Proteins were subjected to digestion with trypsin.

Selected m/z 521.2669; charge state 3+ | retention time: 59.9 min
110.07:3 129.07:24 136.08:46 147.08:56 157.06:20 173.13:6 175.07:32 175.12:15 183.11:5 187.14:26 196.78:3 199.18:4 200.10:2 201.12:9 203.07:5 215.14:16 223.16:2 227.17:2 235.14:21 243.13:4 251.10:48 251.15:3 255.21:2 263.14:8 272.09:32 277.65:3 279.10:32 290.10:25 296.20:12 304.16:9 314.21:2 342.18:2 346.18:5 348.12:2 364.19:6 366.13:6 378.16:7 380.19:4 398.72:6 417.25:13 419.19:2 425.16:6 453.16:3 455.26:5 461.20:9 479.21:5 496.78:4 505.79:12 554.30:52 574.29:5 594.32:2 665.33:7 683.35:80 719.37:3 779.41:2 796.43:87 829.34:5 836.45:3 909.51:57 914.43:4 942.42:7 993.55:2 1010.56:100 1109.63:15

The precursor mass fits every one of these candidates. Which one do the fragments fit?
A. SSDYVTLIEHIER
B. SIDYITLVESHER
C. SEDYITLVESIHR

Candidate A. The number of matched b and y ions is 17 for A, 4 for B and 1 for C.

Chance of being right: 99%
Ion assignments: [(110.07, "immonium H"), (136.08, "immonium Y"), (147.08, "a2"), (157.06, "b2-18"), (173.13, "VT-28 internal"), (175.07, "b2"), (175.12, "y1"), (183.11, "VT-18 internal"), (187.14, "TL-28 internal"), (199.18, "LI-28 internal"), (201.12, "VT internal"), (203.07, "SD internal"), (215.14, "TL internal"), (223.16, "HI-28 internal"), (227.17, "LI internal"), (235.14, "YV-28 internal"), (243.13, "IE internal"), (251.10, "DY-28 internal"), (251.15, "HI internal"), (263.14, "YV internal"), (272.09, "b3-18"), (277.65, "y4^2+"), (279.10, "DY internal"), (290.10, "b3"), (296.20, "VTL-18 internal"), (304.16, "y2"), (314.21, "VTL internal"), (342.18, "y5^2+"), (346.18, "YVT-18 internal"), (348.12, "SDY-18 internal"), (364.19, "YVT internal"), (366.13, "SDY internal"), (378.16, "DYV internal"), (380.19, "IEH internal"), (398.72, "y6^2+"), (417.25, "y3"), (425.16, "a4"), (453.16, "b4"), (455.26, "y7^2+"), (479.21, "DYVT internal"), (496.78, "y8-18^2+"), (505.79, "y8^2+"), (554.30, "y4"), (665.33, "y5-18"), (683.35, "y5"), (779.41, "y6-17"), (796.43, "y6"), (909.51, "y7"), (1010.56, "y8"), (1109.63, "y9")]